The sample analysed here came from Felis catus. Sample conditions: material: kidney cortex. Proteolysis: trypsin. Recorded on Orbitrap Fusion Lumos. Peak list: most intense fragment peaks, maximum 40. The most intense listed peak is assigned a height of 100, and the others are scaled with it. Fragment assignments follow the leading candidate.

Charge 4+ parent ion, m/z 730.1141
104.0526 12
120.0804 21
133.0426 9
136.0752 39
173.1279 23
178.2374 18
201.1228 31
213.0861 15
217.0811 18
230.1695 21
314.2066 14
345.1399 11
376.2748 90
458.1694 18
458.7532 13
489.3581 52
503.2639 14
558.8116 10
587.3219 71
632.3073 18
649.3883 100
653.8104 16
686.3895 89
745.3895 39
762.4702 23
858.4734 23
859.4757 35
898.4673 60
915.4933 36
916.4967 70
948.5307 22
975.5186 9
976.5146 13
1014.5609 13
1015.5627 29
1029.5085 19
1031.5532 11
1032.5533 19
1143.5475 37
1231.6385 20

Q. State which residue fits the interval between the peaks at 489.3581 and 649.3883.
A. The residue matching the gap of 160.0302 is cysteine (C) with carbamidomethylation, residue mass 160.0306.

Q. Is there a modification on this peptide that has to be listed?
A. Yes, it bears a TMT 6/10/11-plex tag on the N-terminus, carbamidomethylation on C19 and a TMT 6/10/11-plex tag on K21.

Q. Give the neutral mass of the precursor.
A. Computed: 2916.427 Da. Method: (m/z − 1.00728) × 4.

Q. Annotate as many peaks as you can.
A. 376.2748 y1 +K[TMT6plex] | 489.3581 y2 +I | 649.3883 y3 +C[Carbamidomethyl] | 762.4702 y4 +I | 948.5307 y6 +GE | 587.3219 b3 +[TMT6plex]-LED | 686.3895 b4 +V | 898.4673 b6 +PD | 1029.5085 b7 +M | 1143.5475 b8 +N | 213.0861 internal PD | 217.0811 internal SE | 458.1694 internal PDMN | 104.0526 immonium M | 120.0804 immonium F | 133.0426 immonium C(cam) | 136.0752 immonium Y | 230.1695 tag ion

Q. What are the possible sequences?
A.
1. [TMT6plex]-LEDVPDMNYFSVNSEGEIC[Carbamidomethyl]IK[TMT6plex] | 0.99

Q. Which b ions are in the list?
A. b3, b4, b6, b7 and b8.

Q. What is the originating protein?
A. Long-chain-fatty-acid--CoA ligase (ACSL5, A0ABI7W132), residues 529 to 549.

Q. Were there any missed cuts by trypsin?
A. Missed sites: 0.